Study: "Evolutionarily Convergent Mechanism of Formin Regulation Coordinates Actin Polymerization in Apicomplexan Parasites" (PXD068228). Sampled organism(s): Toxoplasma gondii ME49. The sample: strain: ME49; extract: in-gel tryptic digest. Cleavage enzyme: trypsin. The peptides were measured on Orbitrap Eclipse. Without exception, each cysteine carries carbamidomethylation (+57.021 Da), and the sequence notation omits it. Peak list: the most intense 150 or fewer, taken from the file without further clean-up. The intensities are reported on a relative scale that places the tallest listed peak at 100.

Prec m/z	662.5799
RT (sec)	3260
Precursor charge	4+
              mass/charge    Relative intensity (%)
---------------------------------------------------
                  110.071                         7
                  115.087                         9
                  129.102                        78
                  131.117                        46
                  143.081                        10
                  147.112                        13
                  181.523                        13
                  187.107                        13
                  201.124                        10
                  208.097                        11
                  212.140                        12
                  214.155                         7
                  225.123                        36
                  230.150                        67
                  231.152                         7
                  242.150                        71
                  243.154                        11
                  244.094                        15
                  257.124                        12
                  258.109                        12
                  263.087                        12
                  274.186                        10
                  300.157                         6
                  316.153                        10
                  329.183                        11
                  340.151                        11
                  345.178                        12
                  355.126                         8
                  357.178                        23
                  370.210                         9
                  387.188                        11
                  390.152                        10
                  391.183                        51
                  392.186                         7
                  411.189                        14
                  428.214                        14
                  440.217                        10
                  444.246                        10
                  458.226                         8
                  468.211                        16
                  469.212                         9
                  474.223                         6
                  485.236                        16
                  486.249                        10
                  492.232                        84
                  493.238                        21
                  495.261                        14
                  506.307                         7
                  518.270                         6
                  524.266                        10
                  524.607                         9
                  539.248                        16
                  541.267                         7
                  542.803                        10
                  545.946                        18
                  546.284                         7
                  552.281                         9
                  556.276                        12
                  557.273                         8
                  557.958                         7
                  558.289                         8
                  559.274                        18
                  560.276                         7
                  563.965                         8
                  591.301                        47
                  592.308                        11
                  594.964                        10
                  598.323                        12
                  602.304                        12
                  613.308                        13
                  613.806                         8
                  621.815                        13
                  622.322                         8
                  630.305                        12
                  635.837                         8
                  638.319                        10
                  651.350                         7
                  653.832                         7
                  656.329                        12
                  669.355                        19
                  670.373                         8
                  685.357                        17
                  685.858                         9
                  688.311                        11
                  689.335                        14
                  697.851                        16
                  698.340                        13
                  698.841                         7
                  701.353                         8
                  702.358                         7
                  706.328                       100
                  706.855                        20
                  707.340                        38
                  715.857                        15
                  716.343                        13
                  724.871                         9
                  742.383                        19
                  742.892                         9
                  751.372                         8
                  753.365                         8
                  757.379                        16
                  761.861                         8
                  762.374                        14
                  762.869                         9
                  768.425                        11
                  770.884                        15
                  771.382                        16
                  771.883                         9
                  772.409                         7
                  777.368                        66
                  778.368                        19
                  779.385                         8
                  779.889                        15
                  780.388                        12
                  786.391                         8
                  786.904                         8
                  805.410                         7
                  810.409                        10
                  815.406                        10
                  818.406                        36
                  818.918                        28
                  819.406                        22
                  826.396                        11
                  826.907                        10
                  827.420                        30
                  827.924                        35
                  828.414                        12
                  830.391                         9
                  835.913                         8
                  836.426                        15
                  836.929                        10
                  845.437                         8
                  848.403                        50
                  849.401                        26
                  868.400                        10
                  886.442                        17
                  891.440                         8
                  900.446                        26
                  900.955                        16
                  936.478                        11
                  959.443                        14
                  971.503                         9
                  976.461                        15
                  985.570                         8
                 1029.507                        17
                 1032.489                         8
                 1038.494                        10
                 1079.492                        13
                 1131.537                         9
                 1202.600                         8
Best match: LQQDLAVIDHHVNSTQAADVTKDE
Reliability: almost certain
Modified residues: none | Formula: C111H179N33O42 | Calculated monoisotopic mass: 2646.2885 Da | Mass error: +0.7 ppm | Backbone bonds with an ion: 19 of 23 | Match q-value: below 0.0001 | From protein: Uncharacterized protein (TGME49_252630, A0A125YXK6) | Precursor neutral mass: 2646.290 Da | Order not shown by the fragments: L1-Q2, I8-D9, D23-E24
Peaks accounted for:
* 263.09 = y2
* 391.18 = y3
* 492.23 = y4
* 591.30 = y5
* 706.33 = y6
* 777.37 = y7
* 848.40 = y8
* 976.46 = y9
* 539.25 = y10(2+)
* 689.34 = y13(2+)
* 826.40 = y15(2+)
* 242.15 = b2
* 370.21 = b3
* 485.24 = b4
* 598.32 = b5
* 669.36 = b6
* 768.43 = b7
* 635.84 = b11(2+)
* 685.36 = b12(2+)
* 742.38 = b13(2+)
* 495.26 = b13(3+)
* 524.27 = b14(3+)
* 836.43 = b15(2+)
* 557.96 = b15(3+)
* 900.45 = b16(2+)
* 971.50 = b18(2+)
* 474.22 = y4-H2O
* 688.31 = y6-H2O
* 830.39 = y8-H2O
* 959.44 = y9-NH3
* 225.12 = b2-NH3
* 468.21 = b4-NH3
* 651.35 = b6-H2O
* 558.29 = b10-H2O(2+)
* 827.42 = b15-H2O(2+)
* 827.92 = b15-NH3(2+)
* 891.44 = b16-H2O(2+)
* 214.16 = a2
* 115.09 = internal AA-CO
* 143.08 = internal AA
* 201.12 = internal VT
* 212.14 = internal TK-H2O
* 230.15 = internal TK
* 244.09 = internal QD
* 257.12 = internal QQ
* 258.11 = internal AAD
* 300.16 = internal DLA
* 316.15 = internal DVT
* 345.18 = internal TKD
* 357.18 = internal QDL
* 387.19 = internal ADVT
* 390.15 = internal DHH
* 428.21 = internal QDLA
* 444.25 = internal DVTK
* 110.07 = imm. H
* 231.15 = internal TK M+1
* 243.15 = b2 M+1
* 392.19 = y3 M+1
* 469.21 = b4-NH3 M+1
* 493.24 = y4 M+1
* 592.31 = y5 M+1
* 685.86 = b12(2+) M+1
* 778.37 = y7 M+1
* 836.93 = b15(2+) M+1
* 849.40 = y8 M+1
* 900.96 = b16(2+) M+1